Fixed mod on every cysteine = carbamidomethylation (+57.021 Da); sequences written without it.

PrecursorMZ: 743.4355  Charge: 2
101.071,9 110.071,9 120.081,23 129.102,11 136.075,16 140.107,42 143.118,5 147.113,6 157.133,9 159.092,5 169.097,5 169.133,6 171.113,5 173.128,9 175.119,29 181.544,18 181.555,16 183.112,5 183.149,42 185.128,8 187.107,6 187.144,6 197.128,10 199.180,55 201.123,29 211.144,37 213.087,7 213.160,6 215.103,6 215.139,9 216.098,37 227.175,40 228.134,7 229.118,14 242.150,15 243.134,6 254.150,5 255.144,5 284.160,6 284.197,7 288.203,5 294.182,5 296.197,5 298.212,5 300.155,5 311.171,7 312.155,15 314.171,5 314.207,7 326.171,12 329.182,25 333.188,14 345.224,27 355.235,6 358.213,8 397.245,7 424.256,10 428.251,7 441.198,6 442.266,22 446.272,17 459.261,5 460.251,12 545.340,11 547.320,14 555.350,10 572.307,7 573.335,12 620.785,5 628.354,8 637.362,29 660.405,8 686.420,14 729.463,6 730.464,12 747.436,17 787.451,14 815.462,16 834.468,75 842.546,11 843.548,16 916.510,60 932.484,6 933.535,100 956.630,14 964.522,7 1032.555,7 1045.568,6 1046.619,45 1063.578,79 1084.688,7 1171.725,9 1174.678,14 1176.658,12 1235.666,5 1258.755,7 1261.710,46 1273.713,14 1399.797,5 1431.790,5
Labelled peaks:
Imm-Q	101.071
y1	175.119
a2	201.123
b2	229.118
y3	333.188
y4	446.272
y5	545.340
y6	729.463
y7	842.546
Proposed sequence: DLSSQLLK[+56.0262]VLGTR
Estimated probability: 40%
Neutral mass: 1484.856 Da

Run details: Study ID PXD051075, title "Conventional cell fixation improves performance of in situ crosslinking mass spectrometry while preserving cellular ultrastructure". Species listed for the study: Escherichia coli and Homo sapiens. Recorded for this sample: strain: A549; material: cells; treatment: 4% formaldehyde fixation; dose: 1 mM labeling reagent; time: 30 min labeling; medium: Ham's F-12K with 10% FBS. Digestion enzyme: trypsin. These are HCD spectra acquired on Orbitrap Eclipse.